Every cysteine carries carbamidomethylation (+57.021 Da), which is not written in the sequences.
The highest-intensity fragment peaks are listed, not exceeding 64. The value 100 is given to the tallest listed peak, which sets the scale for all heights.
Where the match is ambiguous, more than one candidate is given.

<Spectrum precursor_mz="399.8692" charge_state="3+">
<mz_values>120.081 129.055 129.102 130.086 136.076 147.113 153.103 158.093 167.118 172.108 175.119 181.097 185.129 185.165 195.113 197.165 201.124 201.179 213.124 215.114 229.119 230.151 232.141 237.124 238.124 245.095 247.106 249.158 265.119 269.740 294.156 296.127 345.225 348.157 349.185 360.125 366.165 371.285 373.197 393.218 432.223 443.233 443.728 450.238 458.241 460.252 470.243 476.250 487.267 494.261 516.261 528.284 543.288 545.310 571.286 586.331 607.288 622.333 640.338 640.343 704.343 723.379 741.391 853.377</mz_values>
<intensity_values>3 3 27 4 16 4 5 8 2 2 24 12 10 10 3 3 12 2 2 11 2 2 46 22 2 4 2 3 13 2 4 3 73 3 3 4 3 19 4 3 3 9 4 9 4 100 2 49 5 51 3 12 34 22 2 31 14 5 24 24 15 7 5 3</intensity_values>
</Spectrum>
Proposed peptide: KTYTPM(ox)DIGR
Confidence: 0.99
Chemical formula: C51H84N14O17S
Monoisotopic mass: 1196.5860 Da
Matched intensity: 66%
Cleavages seen: 8 of 9
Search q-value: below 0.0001
Neutral mass: 1196.586 Da
Assigned peaks: {"y4": 460.252, "y3": 345.225, "b4": 494.261, "b4-H2O": 476.250, "y2": 232.141, "y5-CH4SO": 543.288, "y1": 175.119, "y6-CH4SO": 640.343, "internal TY-CO": 237.124, "Y immonium": 136.076, "y6": 704.343, "y5": 607.288, "internal TY": 265.119, "internal DI-CO": 201.124, "y2-NH3": 215.114, "y1-NH3": 158.093, "y7-CH4SO": 741.391, "internal PM(ox)D": 360.125, "internal PM(ox)": 245.095, "b7": 853.377, "b3": 393.218, "internal TYT-H2O": 348.157, "internal TYT": 366.165, "b2": 230.151, "internal TY-H2O": 247.106, "b2-NH3": 213.124, "internal DI": 229.119}

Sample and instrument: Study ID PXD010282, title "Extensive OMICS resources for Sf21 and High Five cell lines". The study covers Spodoptera frugiperda and Trichoplusia ni. Sample details: strain: High Five; material: cells; extract: tryptic peptides, high pH reversed-phase prefractionated; method: MaxQuant Andromeda peak list, HCD FTMS. Digestion: trypsin. Fragment peaks have been charge-reduced to 1+ wherever their charge could be determined.